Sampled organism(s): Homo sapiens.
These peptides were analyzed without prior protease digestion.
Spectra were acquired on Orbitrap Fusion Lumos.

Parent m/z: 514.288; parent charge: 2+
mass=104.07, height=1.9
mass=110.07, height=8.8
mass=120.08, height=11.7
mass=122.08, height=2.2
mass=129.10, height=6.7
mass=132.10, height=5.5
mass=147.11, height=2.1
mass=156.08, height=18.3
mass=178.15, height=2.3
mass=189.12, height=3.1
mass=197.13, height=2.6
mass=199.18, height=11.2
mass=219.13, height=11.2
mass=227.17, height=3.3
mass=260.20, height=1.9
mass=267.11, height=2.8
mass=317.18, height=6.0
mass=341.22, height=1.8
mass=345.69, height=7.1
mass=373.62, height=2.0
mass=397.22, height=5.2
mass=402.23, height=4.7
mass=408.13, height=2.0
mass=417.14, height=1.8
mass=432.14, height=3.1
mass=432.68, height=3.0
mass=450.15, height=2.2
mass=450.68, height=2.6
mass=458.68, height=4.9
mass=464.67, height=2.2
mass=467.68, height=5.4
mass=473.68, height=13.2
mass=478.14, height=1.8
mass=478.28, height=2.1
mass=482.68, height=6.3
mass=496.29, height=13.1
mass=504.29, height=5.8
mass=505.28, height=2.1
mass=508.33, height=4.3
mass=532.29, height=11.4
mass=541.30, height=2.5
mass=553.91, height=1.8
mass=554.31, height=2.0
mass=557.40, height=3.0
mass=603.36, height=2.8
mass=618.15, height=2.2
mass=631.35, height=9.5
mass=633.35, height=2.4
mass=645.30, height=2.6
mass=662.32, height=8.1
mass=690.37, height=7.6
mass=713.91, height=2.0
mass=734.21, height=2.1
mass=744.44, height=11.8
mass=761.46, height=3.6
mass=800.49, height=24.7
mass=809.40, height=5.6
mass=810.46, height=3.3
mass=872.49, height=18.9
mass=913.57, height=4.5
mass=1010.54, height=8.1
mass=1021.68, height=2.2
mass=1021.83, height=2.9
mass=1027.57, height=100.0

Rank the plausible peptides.
- [Gln->pyro-Glu]-QLLGHVLQH (prob. 0.99)

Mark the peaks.
156.08 -> y1, 397.22 -> y3, 496.29 -> y4, 633.35 -> y5, 317.18 -> y5^2, 690.37 -> y6, 345.69 -> y6^2, 402.23 -> y7^2, 532.29 -> b5, 631.35 -> b6, 744.44 -> b7, 872.49 -> b8, 267.11 -> y2-NH3, 478.28 -> y4-H2O, 197.13 -> a2, 504.29 -> a5, 603.36 -> a6, 505.28 -> p-H2O^2, 1027.57 -> p, 341.22 -> int VLQ, 110.07 -> imm(H)